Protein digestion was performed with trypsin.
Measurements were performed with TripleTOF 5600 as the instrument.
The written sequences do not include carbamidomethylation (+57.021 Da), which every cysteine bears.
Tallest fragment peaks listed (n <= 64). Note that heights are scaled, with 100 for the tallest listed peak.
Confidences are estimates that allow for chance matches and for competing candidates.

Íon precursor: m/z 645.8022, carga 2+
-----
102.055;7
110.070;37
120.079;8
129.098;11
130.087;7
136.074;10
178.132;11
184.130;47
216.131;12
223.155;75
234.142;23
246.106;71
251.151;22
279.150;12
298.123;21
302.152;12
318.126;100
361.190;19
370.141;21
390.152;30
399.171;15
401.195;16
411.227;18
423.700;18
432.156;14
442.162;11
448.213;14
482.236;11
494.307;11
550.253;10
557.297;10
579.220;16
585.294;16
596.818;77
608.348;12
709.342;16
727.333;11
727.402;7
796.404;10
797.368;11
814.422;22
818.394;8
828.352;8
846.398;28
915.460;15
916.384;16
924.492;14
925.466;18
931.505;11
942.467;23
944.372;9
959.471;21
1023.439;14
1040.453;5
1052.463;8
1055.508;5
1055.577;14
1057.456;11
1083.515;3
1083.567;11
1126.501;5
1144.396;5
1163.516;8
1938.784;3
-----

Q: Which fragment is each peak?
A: 234.14 (y2) | 494.31 (y4) | 608.35 (y5) | 1040.45 (y8) | 251.15 (b2) | 944.37 (b7) | 1057.46 (b8) | 130.09 (y1-NH3) | 216.13 (y2-H2O) | 727.40 (y6-H2O) | 814.42 (y7-H3PO4) | 942.47 (y8-H3PO4) | 1023.44 (y8-NH3) | 1055.58 (y9-H3PO4) | 585.29 (b5-H3PO4) | 390.15 (b6-H2O++) | 846.40 (b7-H3PO4) | 423.70 (b7-H3PO4++) | 959.47 (b8-H3PO4) | 1126.50 (b9-H2O) | 223.16 (a2) | 916.38 (a7) | 596.82 (parent-H3PO4++) | 110.07 (immonium H) | 120.08 (immonium F)

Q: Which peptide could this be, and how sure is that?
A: {"HIQS[+79.9663]HNFLSK": "99%"}

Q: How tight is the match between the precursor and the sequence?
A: Expected m/z 645.8032; deviation -1.5 ppm.

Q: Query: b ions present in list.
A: b2, b7 and b8.

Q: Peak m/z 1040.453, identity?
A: Peak at m/z 1040.453, assigned y8: the last 8 residues (QSHNFLSK), charge 1+.

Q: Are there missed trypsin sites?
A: Missed cleavages: none.